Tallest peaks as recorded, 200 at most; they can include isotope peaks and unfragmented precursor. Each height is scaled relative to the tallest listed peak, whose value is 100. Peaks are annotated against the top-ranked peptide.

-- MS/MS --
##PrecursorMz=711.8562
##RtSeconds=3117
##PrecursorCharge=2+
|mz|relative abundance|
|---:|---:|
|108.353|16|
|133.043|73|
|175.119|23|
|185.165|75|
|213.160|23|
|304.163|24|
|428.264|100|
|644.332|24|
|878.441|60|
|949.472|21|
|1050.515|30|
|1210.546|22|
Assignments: 175.119 [y1]; 428.264 [y4]; 644.332 [y6]; 878.441 [y8]; 949.472 [y9]; 1050.515 [y10]; 1210.546 [y11]; 213.160 [b2]; 185.165 [a2]; 133.043 [C(cam) immonium]
Leading candidate: VLC[Carbamidomethyl]TASFTN[Deamidated]GVPR (near certain)
Monoisotopic mass: 1421.6973 Da; Intensity explained: 92%; Precursor neutral mass: 1421.698 Da

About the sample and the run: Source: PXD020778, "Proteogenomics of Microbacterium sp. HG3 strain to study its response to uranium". Sample from Microbacterium sp. Recorded for this sample: strain: HG3. The proteins had been digested by trypsin. The peptides were measured on Q Exactive HF.